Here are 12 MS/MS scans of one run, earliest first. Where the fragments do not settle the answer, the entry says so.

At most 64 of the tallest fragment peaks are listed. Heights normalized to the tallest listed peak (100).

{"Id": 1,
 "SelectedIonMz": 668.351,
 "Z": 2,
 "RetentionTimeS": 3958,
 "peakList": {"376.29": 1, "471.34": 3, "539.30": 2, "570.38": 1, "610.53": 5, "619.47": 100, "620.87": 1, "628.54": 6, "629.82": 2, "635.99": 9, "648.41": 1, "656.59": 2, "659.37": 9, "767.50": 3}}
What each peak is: p-H3PO4++ at 619.47, p-H2O++ at 659.37, b3-H3PO4 at 471.34, y4 at 767.50, y2 at 539.30, y1 at 376.29, b4-H3PO4 at 570.38
Candidates, best first:
1. [+229.1629]-TAS[+79.9663]VEYK[+229.1629] - 0.65
2. [+229.1629]-T[+79.9663]ASVEYK[+229.1629] - 0.25
The doubt is over which residue is modified.

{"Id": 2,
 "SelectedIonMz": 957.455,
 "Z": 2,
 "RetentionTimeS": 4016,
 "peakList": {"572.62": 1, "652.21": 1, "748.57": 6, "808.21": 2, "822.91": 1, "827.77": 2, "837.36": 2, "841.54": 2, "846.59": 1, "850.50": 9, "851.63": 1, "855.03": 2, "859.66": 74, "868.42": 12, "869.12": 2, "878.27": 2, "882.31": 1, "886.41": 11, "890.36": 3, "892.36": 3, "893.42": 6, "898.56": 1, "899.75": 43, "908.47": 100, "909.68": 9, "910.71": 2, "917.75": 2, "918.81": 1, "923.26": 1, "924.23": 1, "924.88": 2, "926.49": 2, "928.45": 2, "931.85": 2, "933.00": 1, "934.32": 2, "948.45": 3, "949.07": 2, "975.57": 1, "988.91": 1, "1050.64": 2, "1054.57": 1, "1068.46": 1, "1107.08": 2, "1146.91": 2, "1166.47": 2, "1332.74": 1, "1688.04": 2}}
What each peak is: p-H3PO4++ at 908.47, y4 at 748.57, p-H2O++ at 948.45, b8 at 1166.47, y10-H3PO4 at 1332.74, b8-H3PO4 at 1068.46
Candidates, best first:
1. [+229.1629]-SS[+79.9663]SVT[+79.9663]SIDK[+229.1629]ESR - 0.20
2. [+229.1629]-S[+79.9663]SSVT[+79.9663]SIDK[+229.1629]ESR - 0.20
3. [+229.1629]-S[+79.9663]SS[+79.9663]VTSIDK[+229.1629]ESR - 0.10
4. [+229.1629]-SS[+79.9663]S[+79.9663]VTSIDK[+229.1629]ESR - 0.10
The doubt is over which residue is modified.

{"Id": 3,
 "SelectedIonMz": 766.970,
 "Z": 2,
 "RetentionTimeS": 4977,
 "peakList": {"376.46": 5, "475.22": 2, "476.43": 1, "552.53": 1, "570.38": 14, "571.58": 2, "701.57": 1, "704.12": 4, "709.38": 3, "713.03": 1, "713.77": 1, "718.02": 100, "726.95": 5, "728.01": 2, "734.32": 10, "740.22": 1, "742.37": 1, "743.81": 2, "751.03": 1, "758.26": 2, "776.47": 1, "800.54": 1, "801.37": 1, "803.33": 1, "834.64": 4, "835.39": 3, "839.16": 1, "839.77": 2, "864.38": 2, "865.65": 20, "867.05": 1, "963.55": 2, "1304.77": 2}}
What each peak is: p-H3PO4++ at 718.02, b6-H3PO4 at 865.65, y3 at 570.38, y4-NH3 at 734.32, y3 isotope at 571.58
Candidates, best first:
1. [+229.1629]-VAIIRT[+79.9663]PPK[+229.1629] - 0.90

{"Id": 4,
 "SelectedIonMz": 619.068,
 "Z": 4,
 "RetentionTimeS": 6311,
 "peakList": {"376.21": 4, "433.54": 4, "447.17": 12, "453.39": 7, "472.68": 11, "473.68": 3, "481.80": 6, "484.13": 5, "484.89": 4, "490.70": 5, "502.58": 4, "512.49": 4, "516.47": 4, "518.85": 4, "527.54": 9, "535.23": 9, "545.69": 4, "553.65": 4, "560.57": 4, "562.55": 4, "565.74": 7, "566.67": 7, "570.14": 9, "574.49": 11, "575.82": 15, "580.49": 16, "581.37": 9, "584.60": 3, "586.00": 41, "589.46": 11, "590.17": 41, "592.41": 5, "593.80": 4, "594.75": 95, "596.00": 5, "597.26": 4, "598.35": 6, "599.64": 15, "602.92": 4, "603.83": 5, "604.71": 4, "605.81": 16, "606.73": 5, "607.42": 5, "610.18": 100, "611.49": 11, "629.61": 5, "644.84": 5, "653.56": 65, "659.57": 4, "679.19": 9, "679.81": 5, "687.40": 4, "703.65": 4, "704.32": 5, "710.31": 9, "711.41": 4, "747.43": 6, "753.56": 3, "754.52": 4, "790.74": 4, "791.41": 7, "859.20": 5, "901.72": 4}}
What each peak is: p-H3PO4++++ at 594.75, y9++ at 653.56, b9-H2O++ at 575.82, y3 at 574.49, y1 at 376.21, b4-H3PO4 at 597.26, b13-H3PO4++ at 754.52
Candidates, best first:
1. [+229.1629]-NLGT[+79.9663]PTSSTPRPSIT[+79.9663]PTK[+229.1629] - 0.55
2. [+229.1629]-NLGTPT[+79.9663]SSTPRPSIT[+79.9663]PTK[+229.1629] - 0.15
3. [+229.1629]-NLGTPTS[+79.9663]STPRPSIT[+79.9663]PTK[+229.1629] - 0.05
4. [+229.1629]-NLGT[+79.9663]PTSSTPRPS[+79.9663]ITPTK[+229.1629] - 0.05
The doubt is over which residue is modified.

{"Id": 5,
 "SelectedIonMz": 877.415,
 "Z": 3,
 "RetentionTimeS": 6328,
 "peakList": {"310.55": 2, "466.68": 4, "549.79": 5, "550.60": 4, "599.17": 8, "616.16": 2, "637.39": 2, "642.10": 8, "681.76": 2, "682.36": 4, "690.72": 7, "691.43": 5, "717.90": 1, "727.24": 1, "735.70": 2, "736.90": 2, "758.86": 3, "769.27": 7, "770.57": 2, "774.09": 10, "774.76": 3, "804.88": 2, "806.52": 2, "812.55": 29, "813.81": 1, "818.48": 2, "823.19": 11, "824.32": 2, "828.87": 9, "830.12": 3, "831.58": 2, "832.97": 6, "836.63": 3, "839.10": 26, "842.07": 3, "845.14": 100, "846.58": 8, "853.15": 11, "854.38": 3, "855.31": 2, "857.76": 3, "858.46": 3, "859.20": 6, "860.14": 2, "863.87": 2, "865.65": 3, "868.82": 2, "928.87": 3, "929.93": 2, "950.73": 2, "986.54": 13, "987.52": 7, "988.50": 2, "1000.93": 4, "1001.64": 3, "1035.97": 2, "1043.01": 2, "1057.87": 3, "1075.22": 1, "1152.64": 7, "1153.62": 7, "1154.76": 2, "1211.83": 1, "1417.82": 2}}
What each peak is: p-H3PO4+++ at 845.14, b8 at 986.54, y12++ at 823.19, y12-H3PO4++ or y11++ at 774.09, y8++ at 599.17, y15-H2O+++ at 642.10, b8 isotope at 987.52, b10-H2O at 1152.64, y8-H3PO4++ at 549.79, b18-H3PO4++ at 1000.93, y7-H3PO4 at 1001.64, y5-NH3 at 818.48, y10-H3PO4++ at 681.76
Candidates, best first:
1. [+229.1629]-MGPSSSPIPSPS[+79.9663]PS[+79.9663]PTDSK[+229.1629]R - 0.50
2. [+229.1629]-MGPSSSPIPS[+79.9663]PSPS[+79.9663]PTDSK[+229.1629]R - 0.30
3. [+229.1629]-MGPSSSPIPSPS[+79.9663]PSPTDS[+79.9663]K[+229.1629]R - 0.05
4. [+229.1629]-MGPSSSPIPS[+79.9663]PSPSPTDS[+79.9663]K[+229.1629]R - 0.05
The doubt is over which residue is modified.

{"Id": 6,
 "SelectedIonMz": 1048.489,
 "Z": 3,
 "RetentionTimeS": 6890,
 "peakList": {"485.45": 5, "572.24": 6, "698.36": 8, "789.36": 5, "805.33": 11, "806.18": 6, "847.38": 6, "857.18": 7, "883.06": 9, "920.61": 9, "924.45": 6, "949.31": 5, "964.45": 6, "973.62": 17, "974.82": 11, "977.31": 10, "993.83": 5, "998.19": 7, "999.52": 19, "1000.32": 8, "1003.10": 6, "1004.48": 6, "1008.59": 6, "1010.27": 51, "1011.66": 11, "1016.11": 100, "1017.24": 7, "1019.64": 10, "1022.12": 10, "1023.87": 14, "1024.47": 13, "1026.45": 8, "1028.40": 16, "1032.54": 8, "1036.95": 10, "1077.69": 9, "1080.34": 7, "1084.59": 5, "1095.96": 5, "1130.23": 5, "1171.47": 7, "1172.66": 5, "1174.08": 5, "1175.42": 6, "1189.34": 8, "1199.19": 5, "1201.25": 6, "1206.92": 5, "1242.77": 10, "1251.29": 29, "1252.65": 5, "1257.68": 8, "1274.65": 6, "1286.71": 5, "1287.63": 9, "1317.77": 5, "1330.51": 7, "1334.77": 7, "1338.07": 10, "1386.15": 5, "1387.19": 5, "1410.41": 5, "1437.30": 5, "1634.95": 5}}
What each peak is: p-H3PO4+++ at 1016.11, b8 at 973.62, y17-H2O++ at 1028.40, b8 isotope at 974.82, b6 at 805.33, y18-H3PO4++ at 1036.95, b23-H3PO4++ at 1338.07, b16-H3PO4++ at 920.61, y9-NH3 at 1026.45, b10 at 1171.47, b11 at 1334.77, y8-H2O at 924.45, b4-H2O at 572.24, b6 isotope at 806.18, b19-H3PO4++ at 1095.96, b10 isotope at 1172.66
Candidates, best first:
1. [+229.1629]-SSVSQSPAPTYPSDS[+79.9663]HYTSLEQNVPR - 0.35
2. [+229.1629]-SSVSQSPAPTYPSDSHYTS[+79.9663]LEQNVPR - 0.30
3. [+229.1629]-SSVSQSPAPTYPS[+79.9663]DSHYTSLEQNVPR - 0.20
The doubt is over which residue is modified.

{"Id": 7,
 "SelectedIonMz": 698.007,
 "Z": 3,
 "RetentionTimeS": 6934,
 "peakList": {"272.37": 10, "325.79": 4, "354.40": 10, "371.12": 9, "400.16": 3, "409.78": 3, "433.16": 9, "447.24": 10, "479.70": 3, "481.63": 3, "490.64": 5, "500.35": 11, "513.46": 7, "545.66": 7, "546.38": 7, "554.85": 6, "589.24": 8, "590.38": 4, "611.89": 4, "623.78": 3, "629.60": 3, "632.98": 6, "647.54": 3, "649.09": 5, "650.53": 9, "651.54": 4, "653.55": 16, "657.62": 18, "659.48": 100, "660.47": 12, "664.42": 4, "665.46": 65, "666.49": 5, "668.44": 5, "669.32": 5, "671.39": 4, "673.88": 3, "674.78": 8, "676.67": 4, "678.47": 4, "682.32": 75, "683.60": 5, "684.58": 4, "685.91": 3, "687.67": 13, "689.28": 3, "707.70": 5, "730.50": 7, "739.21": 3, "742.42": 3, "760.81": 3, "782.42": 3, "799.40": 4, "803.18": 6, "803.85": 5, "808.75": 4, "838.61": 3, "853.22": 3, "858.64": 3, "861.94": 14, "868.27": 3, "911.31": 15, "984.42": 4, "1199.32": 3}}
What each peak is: p-H3PO4+++ at 665.46, b14++ at 911.31, y4 at 500.35, b5++ or y3-NH3 at 354.40, y2 at 272.37, b6++ at 447.24, b4 at 650.53, b9-H3PO4++ at 589.24, b3 at 513.46, y6 at 730.50, b8++ at 554.85, b10-H3PO4++ at 632.98, b11-H3PO4++ at 683.60, b4++ at 325.79, y8 at 984.42, b4 isotope at 651.54
Candidates, best first:
1. [+229.1629]-GLLHGWSQS[+79.9663]STEEVPR - 0.60
2. [+229.1629]-GLLHGWSQSS[+79.9663]TEEVPR - 0.30
The doubt is over which residue is modified.

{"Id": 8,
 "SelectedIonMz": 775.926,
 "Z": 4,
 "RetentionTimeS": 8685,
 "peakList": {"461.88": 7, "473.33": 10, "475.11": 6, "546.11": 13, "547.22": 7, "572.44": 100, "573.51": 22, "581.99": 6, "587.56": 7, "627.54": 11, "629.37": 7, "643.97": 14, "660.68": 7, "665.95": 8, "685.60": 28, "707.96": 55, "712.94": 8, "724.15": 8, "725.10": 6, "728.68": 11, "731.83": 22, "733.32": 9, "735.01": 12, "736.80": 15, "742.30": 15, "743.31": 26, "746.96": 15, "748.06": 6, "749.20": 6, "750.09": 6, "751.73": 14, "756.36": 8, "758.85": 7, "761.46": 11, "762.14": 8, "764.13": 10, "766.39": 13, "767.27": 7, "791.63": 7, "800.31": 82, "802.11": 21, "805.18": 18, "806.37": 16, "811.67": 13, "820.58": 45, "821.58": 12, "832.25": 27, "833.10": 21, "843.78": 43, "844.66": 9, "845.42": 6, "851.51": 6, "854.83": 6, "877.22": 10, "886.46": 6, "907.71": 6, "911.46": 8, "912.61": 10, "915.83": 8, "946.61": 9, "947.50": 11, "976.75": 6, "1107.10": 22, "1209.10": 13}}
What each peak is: y3 at 572.44, b11++ at 707.96, b13++ at 820.58, y13++ at 843.78, y4 at 685.60, y3 isotope at 573.51, p-H3PO4++++ at 751.73, b10++ at 643.97, b20++ at 1209.10, b8++ at 546.11, b13-H2O++ at 811.67, b15++ at 912.61, b12++ at 756.36, b6++ at 461.88
Candidates, best first:
1. [+229.1629]-LLEHAEPAPVQPQPSS[+79.9663]PQTVLPVK[+229.1629] - 0.55
2. [+229.1629]-LLEHAEPAPVQPQPSSPQT[+79.9663]VLPVK[+229.1629] - 0.25
3. [+229.1629]-LLEHAEPAPVQPQPS[+79.9663]SPQTVLPVK[+229.1629] - 0.05
The doubt is over which residue is modified.

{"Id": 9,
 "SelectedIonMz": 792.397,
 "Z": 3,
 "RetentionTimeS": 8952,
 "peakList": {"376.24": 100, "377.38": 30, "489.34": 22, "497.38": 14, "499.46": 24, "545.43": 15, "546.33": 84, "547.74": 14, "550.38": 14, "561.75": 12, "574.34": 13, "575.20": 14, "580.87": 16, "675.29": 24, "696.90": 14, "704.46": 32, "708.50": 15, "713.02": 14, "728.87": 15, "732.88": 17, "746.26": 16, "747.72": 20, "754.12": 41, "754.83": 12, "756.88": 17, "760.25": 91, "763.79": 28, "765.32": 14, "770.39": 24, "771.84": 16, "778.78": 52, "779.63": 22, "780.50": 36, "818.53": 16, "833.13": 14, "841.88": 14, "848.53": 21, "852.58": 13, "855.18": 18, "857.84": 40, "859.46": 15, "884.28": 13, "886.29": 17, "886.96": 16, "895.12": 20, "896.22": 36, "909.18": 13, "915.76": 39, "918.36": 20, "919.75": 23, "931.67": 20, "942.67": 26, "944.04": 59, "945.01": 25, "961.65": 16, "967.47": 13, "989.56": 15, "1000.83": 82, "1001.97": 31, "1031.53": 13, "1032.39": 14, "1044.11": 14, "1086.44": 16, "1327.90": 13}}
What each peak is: y1 at 376.24, y3 at 546.33, b17++ at 1000.83, b16++ at 944.04, b15++ at 915.76, y1 isotope at 377.38, y4 at 675.29, y2 at 489.34, b6 at 848.53, b16-H3PO4++ at 895.12, b12++ at 728.87, y14++ or b14-H2O++ at 841.88, b9++ at 550.38, y7-NH3 at 1031.53
Candidates, best first:
1. [+229.1629]-ISS[+79.9663]PPGPPGDLEDEEGLK[+229.1629] - 0.80
2. [+229.1629]-IS[+79.9663]SPPGPPGDLEDEEGLK[+229.1629] - 0.20
The doubt is over which residue is modified.

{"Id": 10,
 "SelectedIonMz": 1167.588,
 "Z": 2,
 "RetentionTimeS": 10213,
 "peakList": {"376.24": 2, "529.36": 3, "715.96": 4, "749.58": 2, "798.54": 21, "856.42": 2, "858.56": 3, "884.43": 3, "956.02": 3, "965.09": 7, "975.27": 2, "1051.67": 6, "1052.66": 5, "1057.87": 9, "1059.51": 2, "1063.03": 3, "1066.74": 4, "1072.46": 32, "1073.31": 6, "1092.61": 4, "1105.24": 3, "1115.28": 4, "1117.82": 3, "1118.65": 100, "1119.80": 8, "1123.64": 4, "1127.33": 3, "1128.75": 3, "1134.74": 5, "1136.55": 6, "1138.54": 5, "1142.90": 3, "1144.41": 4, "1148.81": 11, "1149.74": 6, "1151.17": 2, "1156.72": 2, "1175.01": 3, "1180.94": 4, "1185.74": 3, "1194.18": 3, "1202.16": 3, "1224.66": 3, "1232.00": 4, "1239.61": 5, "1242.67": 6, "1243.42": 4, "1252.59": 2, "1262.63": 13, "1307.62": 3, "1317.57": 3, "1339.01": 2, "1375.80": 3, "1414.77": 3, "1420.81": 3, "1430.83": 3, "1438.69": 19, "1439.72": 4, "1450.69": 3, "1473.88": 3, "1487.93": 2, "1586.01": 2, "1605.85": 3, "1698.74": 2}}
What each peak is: p-H3PO4++ at 1118.65, y7 at 1072.46, b5-H3PO4 at 798.54, y11 at 1438.69, b9 at 1262.63, y7 isotope at 1073.31, y9 at 1242.67, b8-H3PO4 at 1051.67, b7 at 1092.61, y11 isotope at 1439.72, y12 at 1605.85, y8 at 1185.74, y11-H2O at 1420.81, y9-H2O at 1224.66, b2 at 529.36, y4 at 749.58, y1 at 376.24, b12-H3PO4 at 1487.93
Candidates, best first:
1. [+229.1629]-WLAES[+79.9663]PVGLPPEEEDK[+229.1629] - 0.99

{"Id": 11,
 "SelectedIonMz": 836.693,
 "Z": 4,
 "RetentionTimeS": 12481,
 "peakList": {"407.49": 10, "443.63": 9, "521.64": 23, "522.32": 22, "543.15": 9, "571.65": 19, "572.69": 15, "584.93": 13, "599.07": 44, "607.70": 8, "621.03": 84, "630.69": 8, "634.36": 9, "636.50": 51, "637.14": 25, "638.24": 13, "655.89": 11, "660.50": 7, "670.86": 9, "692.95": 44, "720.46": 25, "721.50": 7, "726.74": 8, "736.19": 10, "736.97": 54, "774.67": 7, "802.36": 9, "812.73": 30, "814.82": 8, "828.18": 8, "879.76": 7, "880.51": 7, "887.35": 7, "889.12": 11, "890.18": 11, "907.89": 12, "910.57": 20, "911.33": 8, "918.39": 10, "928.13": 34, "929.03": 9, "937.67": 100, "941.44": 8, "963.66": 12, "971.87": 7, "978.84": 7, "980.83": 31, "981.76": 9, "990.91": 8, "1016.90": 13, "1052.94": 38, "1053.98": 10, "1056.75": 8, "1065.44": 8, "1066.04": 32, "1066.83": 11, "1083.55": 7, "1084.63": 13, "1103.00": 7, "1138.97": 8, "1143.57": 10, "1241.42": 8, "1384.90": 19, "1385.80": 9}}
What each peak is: y9++ at 621.03, b10++ at 636.50, b11++ at 692.95, b18++ at 1052.94, y15-H2O++ at 928.13, y18++ at 1066.04, y16++ at 980.83, b11 at 1384.90, b8-NH3 at 1084.63, y8 at 1143.57, b11 isotope at 1385.80, y2 at 543.15, y13-H2O++ at 814.82, y18-H2O++ at 1056.75, b4 at 660.50, b8-H2O at 1083.55
Candidates, best first:
1. [+229.1629]-ETEALLQSIGISPEPPLVPTPMSPSS[+79.9663]K[+229.1629] - 0.40
2. [+229.1629]-ETEALLQSIGISPEPPLVPTPMS[+79.9663]PSSK[+229.1629] - 0.35
3. [+229.1629]-ETEALLQSIGISPEPPLVPTPMSPS[+79.9663]SK[+229.1629] - 0.10
The doubt is over which residue is modified.

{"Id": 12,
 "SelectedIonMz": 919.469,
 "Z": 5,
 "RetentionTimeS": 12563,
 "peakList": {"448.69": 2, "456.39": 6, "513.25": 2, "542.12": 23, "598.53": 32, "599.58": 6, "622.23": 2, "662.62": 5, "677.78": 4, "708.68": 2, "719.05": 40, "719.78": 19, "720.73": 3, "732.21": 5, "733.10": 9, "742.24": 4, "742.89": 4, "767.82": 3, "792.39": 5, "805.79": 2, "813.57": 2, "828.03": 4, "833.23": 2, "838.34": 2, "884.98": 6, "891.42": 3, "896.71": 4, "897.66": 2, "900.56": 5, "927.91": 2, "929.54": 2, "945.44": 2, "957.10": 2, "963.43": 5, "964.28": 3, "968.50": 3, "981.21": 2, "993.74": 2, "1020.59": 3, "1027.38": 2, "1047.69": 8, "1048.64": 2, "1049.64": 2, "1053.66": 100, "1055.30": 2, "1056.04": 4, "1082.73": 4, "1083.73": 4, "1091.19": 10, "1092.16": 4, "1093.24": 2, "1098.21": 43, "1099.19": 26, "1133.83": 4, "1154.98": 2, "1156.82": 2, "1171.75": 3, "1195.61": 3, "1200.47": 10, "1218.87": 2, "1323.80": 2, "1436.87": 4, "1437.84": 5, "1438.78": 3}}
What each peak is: y16++ at 1098.21, b11++ at 719.05, b8++ at 542.12, b20++ at 1200.47, y26+++ at 1091.19, b2 at 456.39, b11 at 1436.87, b6 at 896.71, b8 at 1082.73, b9 at 1195.61, b6 isotope at 897.66, b10 at 1323.80
Candidates, best first:
1. [+229.1629]-IIPTLEEGLQLPS[+79.9663]PTATSQLPLESDAVEC[+57.0215]LNYQHYK[+229.1629] - 0.35
2. [+229.1629]-IIPTLEEGLQLPSPTATS[+79.9663]QLPLESDAVEC[+57.0215]LNYQHYK[+229.1629] - 0.25
3. [+229.1629]-IIPTLEEGLQLPSPTAT[+79.9663]SQLPLESDAVEC[+57.0215]LNYQHYK[+229.1629] - 0.15
4. [+229.1629]-IIPTLEEGLQLPSPT[+79.9663]ATSQLPLESDAVEC[+57.0215]LNYQHYK[+229.1629] - 0.05
The doubt is over which residue is modified.

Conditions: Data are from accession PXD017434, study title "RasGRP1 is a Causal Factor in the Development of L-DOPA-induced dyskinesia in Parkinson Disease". Species of origin: Mus musculus. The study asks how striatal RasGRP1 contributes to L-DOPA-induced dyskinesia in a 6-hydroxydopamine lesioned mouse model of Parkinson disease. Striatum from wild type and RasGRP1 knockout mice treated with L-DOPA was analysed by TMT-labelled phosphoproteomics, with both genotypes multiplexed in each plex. Recorded for this sample: material: striatum; treatment: L-DOPA; extract: phosphopeptide enrichment (Fe-NTA). Cleavage enzyme: trypsin. Instrument: Orbitrap Fusion (fragmentation by CID). Fragment masses are of low resolution, good to about 0.5 m/z.